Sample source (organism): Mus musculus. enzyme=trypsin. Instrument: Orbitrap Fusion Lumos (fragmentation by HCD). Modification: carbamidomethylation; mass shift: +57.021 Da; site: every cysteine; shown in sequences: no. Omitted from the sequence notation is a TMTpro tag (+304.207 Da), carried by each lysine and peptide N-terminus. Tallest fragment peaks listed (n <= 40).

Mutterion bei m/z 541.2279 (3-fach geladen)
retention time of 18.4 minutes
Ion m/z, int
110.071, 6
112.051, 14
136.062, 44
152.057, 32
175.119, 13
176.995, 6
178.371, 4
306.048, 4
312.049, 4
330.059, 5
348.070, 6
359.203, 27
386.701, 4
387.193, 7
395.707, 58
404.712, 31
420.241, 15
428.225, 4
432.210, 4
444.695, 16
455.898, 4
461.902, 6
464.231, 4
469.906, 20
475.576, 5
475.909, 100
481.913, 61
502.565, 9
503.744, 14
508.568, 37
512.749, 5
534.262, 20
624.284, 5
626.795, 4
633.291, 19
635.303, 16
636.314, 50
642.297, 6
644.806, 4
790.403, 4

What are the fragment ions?
y1+ (175.119); y3+ (359.203); b1+ (420.241); b3+ (636.314); b4++ (387.193); y4-H3PO4+ (428.225); y7-H3PO4++ (444.695); p-H3PO4+++ (508.568); imm(H) (110.071)

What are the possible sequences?
DTDHS(+79.97)RS(+79.97)PSR (confidence 98%)

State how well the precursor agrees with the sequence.
The deviation from the calculated m/z of 541.2279 is 0.0 ppm.

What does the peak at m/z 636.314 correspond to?
The annotation at m/z 636.314 is b3+, which stands for the first 3 residues (DTD), charge 1+.

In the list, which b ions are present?
b1, b3 and b4.

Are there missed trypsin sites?
1, C-terminal to R6.